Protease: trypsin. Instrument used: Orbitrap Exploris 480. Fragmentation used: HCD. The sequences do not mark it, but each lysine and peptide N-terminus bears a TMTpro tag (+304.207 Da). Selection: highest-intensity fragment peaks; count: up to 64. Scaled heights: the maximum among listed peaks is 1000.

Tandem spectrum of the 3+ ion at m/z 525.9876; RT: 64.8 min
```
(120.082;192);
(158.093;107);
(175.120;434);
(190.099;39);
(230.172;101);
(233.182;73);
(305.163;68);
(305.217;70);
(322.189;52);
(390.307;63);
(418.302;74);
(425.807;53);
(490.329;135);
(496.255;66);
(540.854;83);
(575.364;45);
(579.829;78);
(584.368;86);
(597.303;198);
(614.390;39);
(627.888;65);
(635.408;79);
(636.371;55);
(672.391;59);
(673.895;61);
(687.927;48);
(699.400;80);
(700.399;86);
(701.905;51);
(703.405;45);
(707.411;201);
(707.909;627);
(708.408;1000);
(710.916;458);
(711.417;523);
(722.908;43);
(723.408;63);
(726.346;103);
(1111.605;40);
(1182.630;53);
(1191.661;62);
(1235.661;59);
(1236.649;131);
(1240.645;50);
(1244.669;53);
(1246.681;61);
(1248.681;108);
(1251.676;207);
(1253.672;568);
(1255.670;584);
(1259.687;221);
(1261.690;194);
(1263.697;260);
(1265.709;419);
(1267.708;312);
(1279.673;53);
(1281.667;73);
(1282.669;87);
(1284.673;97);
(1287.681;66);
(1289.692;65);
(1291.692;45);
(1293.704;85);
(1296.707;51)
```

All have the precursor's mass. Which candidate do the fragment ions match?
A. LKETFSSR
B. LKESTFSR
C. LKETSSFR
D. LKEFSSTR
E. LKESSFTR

LKETSSFR, choice C.

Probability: 99%
Labelled peaks: 120.082 (immonium F), 158.093 (y1-NH3), 175.120 (y1), 305.163 (y2-NH3), 305.217 (cleaved tag), 322.189 (y2), 390.307 (a1), 418.302 (b1), 425.807 (b2 2+), 490.329 (b3 2+), 496.255 (y4), 540.854 (b4 2+), 575.364 (b5-H2O 2+), 579.829 (y7 2+), 584.368 (b5 2+), 597.303 (y5), 627.888 (b6 2+), 726.346 (y6)